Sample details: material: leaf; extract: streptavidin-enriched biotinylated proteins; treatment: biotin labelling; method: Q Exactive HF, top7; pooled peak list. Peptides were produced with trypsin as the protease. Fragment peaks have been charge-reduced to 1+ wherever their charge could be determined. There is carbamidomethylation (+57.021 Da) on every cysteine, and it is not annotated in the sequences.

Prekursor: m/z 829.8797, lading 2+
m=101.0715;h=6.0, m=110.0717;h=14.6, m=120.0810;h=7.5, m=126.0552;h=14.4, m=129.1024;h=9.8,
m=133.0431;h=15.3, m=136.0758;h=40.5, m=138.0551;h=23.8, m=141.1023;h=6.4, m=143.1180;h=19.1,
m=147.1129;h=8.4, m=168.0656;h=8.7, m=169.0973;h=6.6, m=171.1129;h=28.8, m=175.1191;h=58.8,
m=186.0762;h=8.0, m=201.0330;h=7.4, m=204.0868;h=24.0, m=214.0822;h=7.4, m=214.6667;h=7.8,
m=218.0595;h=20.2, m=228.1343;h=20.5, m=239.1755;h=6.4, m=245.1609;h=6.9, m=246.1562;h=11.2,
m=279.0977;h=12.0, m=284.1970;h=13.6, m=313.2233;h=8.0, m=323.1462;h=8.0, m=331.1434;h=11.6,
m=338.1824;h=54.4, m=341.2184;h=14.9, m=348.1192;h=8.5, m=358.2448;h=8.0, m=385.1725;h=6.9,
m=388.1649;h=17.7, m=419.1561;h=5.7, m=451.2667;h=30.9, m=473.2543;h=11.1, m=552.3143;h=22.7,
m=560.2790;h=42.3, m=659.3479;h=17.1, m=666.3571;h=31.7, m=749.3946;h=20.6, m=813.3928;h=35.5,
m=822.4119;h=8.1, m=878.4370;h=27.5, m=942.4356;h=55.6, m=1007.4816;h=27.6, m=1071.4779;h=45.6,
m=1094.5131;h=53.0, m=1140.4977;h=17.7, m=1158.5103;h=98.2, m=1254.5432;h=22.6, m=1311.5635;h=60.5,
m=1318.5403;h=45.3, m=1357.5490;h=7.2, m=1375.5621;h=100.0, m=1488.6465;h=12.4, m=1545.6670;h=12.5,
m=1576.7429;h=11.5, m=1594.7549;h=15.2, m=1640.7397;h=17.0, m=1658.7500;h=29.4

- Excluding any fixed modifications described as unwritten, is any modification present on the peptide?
  Yes, list oxidation on M9.

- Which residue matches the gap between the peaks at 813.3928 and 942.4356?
  They sit 129.0428 apart, and that matches glutamate (E) (residue mass 129.0426).

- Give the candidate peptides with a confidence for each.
  * LGIGCSEEM(ox)NTLYR (confidence 99%)

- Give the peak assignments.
  133.0431	imm C(cam)
136.0758	imm Y
143.1180	a2
171.1129	b2
175.1191	y1
218.0595	GC internal
228.1343	GIG internal
284.1970	b3
313.2233	a4
331.1434	IGC internal
338.1824	y2
341.2184	b4
388.1649	GIGC internal
451.2667	y3
552.3143	y4
666.3571	y5
749.3946	y6-64
813.3928	y6
878.4370	y7-64
942.4356	y7
1007.4816	y8-64
1071.4779	y8
1094.5131	y9-64
1140.4977	y9-18
1158.5103	y9
1254.5432	y10-64
1311.5635	y11-64
1318.5403	y10
1357.5490	y11-18
1375.5621	y11
1488.6465	y12
1545.6670	y13
1658.7500	parent

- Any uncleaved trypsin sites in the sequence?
  Zero.

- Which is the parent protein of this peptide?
  La-related protein 1A (LOC104224019, A0A1U7WI12, Nicotiana sylvestris), residues 755 to 768; the same sequence is also encoded elsewhere (other genes: 3).

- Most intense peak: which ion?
  The identity of the m/z 1375.5621 peak is y11: the last 11 residues (GCSEEMNTLYR), charge 1+.